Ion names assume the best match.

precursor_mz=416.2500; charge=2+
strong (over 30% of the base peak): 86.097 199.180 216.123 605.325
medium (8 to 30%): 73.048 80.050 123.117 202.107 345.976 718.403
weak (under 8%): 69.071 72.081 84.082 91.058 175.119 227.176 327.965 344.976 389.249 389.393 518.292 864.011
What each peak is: {"y1 +R": 175.119, "y3 +LT": 389.249, "y4 +E": 518.292, "y5 +S": 605.325, "y6 +L": 718.403, "b2 +IL": 227.176, "a2": 199.180, "immonium L/I": 86.097}
Proposed sequence: ILSELTR
Confidence: secure, 99%
Runners-up: -
Chemical formula: C36H66N10O12
Theoretical neutral mass: 830.4862 Da
Precursor error: -0.9 ppm
Bond coverage: 5 of 6
Protein match: Putative transcriptional regulator, AsnC family (NVIE_029960, A0A060HP53)
Protein positions: 11-17

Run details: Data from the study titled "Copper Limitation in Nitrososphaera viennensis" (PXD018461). Material from Nitrososphaera viennensis EN76 was analysed. Recorded for this sample: strain: EN76; material: cells; treatment: copper limitation (TETA chelator); time: 13 days; extract: TRIzol protein extract. Digestion: trypsin. Acquired on Q Exactive Plus. Where isotope peaks gave a fragment's charge, it was converted to its singly charged m/z.